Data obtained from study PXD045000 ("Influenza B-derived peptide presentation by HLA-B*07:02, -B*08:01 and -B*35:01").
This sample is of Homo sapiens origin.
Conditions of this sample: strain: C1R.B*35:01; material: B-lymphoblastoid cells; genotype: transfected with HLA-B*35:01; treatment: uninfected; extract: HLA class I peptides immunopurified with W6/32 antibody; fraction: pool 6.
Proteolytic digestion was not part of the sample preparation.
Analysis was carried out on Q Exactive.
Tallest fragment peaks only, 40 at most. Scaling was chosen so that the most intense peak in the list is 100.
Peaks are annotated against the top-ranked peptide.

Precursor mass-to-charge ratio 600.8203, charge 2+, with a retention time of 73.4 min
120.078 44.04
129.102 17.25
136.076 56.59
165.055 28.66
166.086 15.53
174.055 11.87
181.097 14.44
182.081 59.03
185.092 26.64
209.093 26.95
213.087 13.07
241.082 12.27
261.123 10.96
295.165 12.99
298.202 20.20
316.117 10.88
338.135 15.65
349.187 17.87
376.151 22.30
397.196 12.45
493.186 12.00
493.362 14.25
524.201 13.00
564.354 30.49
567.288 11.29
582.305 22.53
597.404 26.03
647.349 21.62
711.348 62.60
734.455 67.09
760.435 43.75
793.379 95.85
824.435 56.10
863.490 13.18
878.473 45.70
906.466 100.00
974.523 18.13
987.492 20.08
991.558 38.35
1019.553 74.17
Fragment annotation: y1 = 182.081, y2 = 295.165, y4 = 564.354, y6 = 734.455, y7 = 863.490, b2 = 209.093, b3 = 338.135, b5 = 524.201, b7 = 793.379, b7(2+) = 397.196, b8 = 906.466, b9 = 1019.553, y8-H2O = 974.523, a2 = 181.097, a8 = 878.473, a9 = 991.558, internal EEG = 316.117, immonium Y = 136.076
Peptide call: [Gln->pyro-Glu]-QPEEGLRLLY
Probability correct: 99%
Backbone bonds with an ion: 8 of 9; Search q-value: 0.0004; From protein: Condensin-2 complex subunit G2 (NCAPG2, Q86XI2); Protein's organism: Homo sapiens; Observed mass: 1199.626 Da; Order taken from the database: Q1-P2